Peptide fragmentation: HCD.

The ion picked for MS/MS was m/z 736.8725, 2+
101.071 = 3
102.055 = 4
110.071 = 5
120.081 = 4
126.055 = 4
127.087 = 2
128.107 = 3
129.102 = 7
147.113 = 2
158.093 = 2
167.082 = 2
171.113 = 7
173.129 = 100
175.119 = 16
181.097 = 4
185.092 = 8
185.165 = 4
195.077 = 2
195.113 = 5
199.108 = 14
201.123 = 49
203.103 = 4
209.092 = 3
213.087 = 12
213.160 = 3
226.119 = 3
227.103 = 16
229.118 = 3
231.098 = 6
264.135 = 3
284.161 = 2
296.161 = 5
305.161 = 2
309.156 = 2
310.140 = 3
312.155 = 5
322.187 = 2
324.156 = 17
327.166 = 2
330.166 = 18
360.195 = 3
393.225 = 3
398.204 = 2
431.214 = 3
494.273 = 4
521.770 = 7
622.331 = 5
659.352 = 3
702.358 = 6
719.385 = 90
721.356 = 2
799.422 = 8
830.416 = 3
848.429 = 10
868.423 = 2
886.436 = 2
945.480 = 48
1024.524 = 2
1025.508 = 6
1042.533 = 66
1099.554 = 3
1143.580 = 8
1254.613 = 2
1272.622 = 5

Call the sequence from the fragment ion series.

A precursor at m/z 736.8725 with charge 2+ means a neutral mass of 1471.730 Da.

Here is the y series, read from the C-terminus and starting from water plus a proton (19.018):
y1 175.119: +156.101 = R
y2 322.187: +147.068 = F
y3 393.225: +71.038 = A
y4 494.273: +101.048 = T
y ion 622.331: +128.058 = possibly Q, or A + G
y ion 719.385: +97.054 = P
y ion 848.429: +129.044 = E
y ion 945.480: +97.051 = P
y ion 1042.533: +97.053 = P
y ion 1143.580: +101.047 = T
y ion 1272.622: +129.042 = E
Last y -> MH+ (whole peptide): 200.12 = possibly L/I + S, or T + V

The b ions, taken from the N-terminus, build up from a proton (1.007):
b2 201.123: +200.116 = possibly L/I + S, or T + V
b3 330.166: +129.043 = E
b4 431.214: +101.048 = T

Sequence with mass gaps: (200.116 Da)ETPPEP(128.058 Da)TAFR.

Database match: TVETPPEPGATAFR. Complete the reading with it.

200.116 = TV (calculated 200.116)
128.058 = GA (calculated 128.059)
Peptide mass: 1471.731 Da (calculated).

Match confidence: 0.99
Interpreted peaks: 102.055 imm(E) | 120.081 imm(F) | 158.093 y1-NH3 | 171.113 int(TP-CO) | 173.129 a2 | 175.119 y1 | 181.097 int(TP-H2O) | 195.113 int(PP) | 199.108 int(TP) | 201.123 b2 | 203.103 int(ET-CO) | 209.092 int(PE-H2O) | 213.087 int(ET-H2O) | 226.119 int(PGA) | 227.103 int(PE) | 229.118 int(VE) | 231.098 int(ET) | 296.161 int(TPP) | 305.161 y2-NH3 | 312.155 b3-H2O | 322.187 y2 | 324.156 int(PPE) | 327.166 int(PGAT) | 330.166 b3 | 360.195 y7^2+ | 393.225 y3 | 398.204 int(PGATA) | 431.214 b4 | 494.273 y4 | 521.770 y10^2+ | 622.331 y6 | 702.358 y7-NH3 | 719.385 y7 | 830.416 y8-H2O | 848.429 y8 | 945.480 y9 | 1024.524 y10-H2O | 1025.508 y10-NH3 | 1042.533 y10 | 1143.580 y11 | 1254.613 y12-H2O | 1272.622 y12